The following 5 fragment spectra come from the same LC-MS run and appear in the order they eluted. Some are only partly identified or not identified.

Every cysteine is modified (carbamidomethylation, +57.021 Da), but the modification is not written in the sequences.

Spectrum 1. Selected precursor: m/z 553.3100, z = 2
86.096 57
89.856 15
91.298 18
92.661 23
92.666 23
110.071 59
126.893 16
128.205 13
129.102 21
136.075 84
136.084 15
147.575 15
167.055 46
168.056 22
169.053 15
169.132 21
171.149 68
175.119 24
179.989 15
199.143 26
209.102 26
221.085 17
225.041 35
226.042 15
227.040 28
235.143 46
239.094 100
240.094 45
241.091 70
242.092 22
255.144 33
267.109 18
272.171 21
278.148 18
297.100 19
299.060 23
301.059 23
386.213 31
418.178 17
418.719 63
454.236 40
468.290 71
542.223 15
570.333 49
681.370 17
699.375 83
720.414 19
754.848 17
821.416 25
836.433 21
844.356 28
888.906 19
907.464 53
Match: VVAHEALPNR
Reliability: 99%
Matched peaks: 86.096 imm L/I, 110.071 imm H, 171.149 a2, 175.119 y1, 199.143 b2, 386.213 y3, 418.719 y7(2+), 454.236 y8(2+), 570.333 y5, 681.370 y6-18, 699.375 y6, 836.433 y7, 907.464 y8

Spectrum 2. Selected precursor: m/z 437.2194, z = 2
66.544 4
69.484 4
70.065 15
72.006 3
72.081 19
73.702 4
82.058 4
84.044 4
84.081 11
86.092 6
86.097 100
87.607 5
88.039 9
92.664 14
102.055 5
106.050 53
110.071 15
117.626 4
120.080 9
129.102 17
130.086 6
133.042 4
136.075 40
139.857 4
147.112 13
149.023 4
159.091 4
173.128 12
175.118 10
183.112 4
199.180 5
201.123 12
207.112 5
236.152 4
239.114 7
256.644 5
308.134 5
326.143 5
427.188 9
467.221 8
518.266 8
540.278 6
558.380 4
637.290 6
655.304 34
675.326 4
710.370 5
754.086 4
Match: STHTLDLS
Reliability: 98%
Matched peaks: 86.097 imm L/I, 88.039 y1-18, 106.050 y1, 110.071 imm H, 201.123 y2-18, 239.114 int(TH), 308.134 b3-18, 326.143 b3, 427.188 b4, 467.221 int(HTLD), 540.278 b5, 637.290 b6-18, 655.304 b6

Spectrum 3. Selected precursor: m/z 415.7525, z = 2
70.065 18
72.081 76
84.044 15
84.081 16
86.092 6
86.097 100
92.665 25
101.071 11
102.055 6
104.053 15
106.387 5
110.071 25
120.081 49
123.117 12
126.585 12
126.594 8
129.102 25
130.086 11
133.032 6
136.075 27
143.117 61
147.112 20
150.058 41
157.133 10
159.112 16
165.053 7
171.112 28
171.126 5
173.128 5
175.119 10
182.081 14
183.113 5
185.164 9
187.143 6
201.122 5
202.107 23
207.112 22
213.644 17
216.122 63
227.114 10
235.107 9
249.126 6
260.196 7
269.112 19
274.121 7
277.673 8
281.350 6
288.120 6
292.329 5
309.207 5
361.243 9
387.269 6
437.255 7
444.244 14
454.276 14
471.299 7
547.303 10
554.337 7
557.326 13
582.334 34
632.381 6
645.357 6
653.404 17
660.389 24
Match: AVLGETLK
Reliability: 70%
Matched peaks: 72.081 imm V, 84.044 imm E-18, 84.081 imm K-17, 86.097 imm L/I, 102.055 imm E, 129.102 y1-18, 130.086 y1-17, 143.117 a2, 147.112 y1, 171.112 b2, 260.196 y2, 288.120 int(GET), 361.243 y3, 547.303 y5, 660.389 y6

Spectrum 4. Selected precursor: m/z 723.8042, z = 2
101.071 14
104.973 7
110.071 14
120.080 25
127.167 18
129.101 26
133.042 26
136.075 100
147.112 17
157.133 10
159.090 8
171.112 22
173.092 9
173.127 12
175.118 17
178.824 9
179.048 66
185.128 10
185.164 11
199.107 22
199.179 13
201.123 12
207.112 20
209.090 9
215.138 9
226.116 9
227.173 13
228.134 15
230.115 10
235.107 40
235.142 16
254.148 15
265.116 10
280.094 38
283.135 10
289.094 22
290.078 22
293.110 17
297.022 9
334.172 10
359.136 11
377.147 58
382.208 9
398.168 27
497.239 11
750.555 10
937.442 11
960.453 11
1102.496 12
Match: YAYVVDACQPTC
Reliability: 99%
Matched peaks: 101.071 imm Q, 133.042 imm C(cam), 136.075 imm Y, 171.112 int(PT-28), 179.048 y1, 199.107 int(PT), 207.112 a2, 226.116 int(QP), 235.107 b2, 280.094 y2, 289.094 int(CQ), 334.172 int(AYV), 359.136 y3-18, 377.147 y3, 398.168 b3, 497.239 b4

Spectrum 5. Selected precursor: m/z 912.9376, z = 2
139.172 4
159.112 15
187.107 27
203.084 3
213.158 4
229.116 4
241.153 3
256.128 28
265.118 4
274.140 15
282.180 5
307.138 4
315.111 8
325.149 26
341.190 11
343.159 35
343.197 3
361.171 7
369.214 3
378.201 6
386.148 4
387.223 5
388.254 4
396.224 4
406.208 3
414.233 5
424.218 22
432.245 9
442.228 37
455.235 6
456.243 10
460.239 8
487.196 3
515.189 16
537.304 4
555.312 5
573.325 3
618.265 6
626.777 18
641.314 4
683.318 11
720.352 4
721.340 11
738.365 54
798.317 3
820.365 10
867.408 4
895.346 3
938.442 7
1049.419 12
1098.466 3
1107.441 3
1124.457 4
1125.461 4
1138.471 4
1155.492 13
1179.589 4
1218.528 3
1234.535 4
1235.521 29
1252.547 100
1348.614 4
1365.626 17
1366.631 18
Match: SVSSVLPGCAEPWNHGK
Reliability: 99%
Matched peaks: 159.112 a2, 187.107 b2, 213.158 int(VL), 256.128 b3-18, 274.140 b3, 315.111 int(PGC), 341.190 y3, 343.159 b4-18, 361.171 b4, 386.148 int(PGCA), 387.223 int(SSVL), 432.245 a5, 442.228 b5-18, 455.235 y4, 460.239 b5, 515.189 int(PGCAE), 555.312 b6-18, 573.325 b6, 618.265 y11-17(2+), 626.777 y11(2+), 641.314 y5, 683.318 y12(2+), 721.340 y6-17, 738.365 y6, 867.408 y7, 938.442 y8, 1098.466 y9, 1138.471 y10-17, 1155.492 y10, 1234.535 y11-18, 1235.521 y11-17, 1252.547 y11, 1348.614 y12-17, 1365.626 y12, 1366.631 y12 13C

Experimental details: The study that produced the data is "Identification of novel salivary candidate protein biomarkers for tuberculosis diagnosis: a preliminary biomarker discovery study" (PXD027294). The origin of the sample is Homo sapiens. Enzyme used for proteolysis: trypsin. MS instrument: Q Exactive | fragmentation: HCD.